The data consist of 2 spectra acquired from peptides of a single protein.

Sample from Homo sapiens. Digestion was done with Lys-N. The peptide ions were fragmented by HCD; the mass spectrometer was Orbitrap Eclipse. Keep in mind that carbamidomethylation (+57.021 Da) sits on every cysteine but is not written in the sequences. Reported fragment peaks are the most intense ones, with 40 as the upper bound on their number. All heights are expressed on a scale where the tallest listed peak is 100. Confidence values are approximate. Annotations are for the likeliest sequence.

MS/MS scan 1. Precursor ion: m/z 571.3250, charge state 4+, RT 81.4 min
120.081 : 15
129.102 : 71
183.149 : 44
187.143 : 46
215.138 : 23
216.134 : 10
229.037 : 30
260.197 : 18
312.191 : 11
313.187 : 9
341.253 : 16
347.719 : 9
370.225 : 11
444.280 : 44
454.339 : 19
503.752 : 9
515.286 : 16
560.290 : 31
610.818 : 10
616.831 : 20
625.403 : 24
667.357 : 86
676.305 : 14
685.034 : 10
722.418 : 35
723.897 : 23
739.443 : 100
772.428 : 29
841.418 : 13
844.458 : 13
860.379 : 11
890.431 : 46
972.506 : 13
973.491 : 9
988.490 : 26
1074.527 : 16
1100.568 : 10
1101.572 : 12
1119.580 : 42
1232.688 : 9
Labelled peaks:
- 120.081: Imm-F
- 187.143: internal-IT-CO
- 215.138: internal-IT
- 216.134: internal-SK
- 260.197: y2+
- 312.191: internal-PIT
- 313.187: internal-PSK
- 341.253: b3+
- 370.225: b7++
- 444.280: y4+
- 454.339: b4+
- 515.286: y13+++
- 560.290: y9++
- 616.831: y10++
- 625.403: b6+
- 667.357: y11++
- 722.418: b7-NH3+
- 723.897: y12++
- 739.443: b7+
- 772.428: y13++
- 844.458: y7+
- 972.506: y8+
- 1101.572: y9-H2O+
- 1119.580: y9+
Plausible peptides:
* KLVINGNPITIFQERDPSKI | 99%

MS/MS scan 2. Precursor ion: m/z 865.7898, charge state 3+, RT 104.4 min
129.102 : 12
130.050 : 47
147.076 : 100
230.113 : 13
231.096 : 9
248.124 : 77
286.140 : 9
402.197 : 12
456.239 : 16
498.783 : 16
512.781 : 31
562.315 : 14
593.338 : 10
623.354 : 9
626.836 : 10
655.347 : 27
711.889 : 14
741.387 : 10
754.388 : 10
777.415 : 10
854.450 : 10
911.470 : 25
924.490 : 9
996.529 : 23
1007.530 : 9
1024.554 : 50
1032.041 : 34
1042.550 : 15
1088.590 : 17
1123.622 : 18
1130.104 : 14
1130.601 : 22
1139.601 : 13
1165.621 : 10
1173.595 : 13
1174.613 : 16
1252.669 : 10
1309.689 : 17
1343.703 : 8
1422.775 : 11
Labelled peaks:
- 130.050: y1-NH3+
- 147.076: y1+
- 230.113: y2-H2O+
- 231.096: y2-NH3+
- 248.124: y2+
- 286.140: internal-VEG
- 402.197: y4-H2O+
- 456.239: b8++
- 512.781: b9++
- 562.315: b10++
- 593.338: b5+
- 626.836: b11++
- 655.347: b12++
- 711.889: b13++
- 741.387: y7+
- 777.415: b14++
- 854.450: b7+
- 911.470: b8+
- 996.529: b18++
- 1007.530: b9-NH3+
- 1024.554: b9+
- 1032.041: b19++
- 1042.550: y10+
- 1088.590: b20++
- 1123.622: b10+
- 1130.104: b21-H2O++
- 1130.601: b21-NH3++
- 1165.621: b22-H2O++
- 1173.595: y11+
- 1174.613: b22++
- 1252.669: b11+
- 1309.689: b12+
- 1343.703: y13+
- 1422.775: b13+
Plausible peptides:
* KVIHDNFGIVEGLMTTVHAITATQ | 99%

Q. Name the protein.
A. Glyceraldehyde-3-phosphate dehydrogenase (GAPDH, P04406).

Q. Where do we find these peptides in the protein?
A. KLVINGNPITIFQERDPSKI (66-85), KVIHDNFGIVEGLMTTVHAITATQ (162-185).

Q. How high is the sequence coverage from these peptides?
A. 44 of its 335 residues (13%).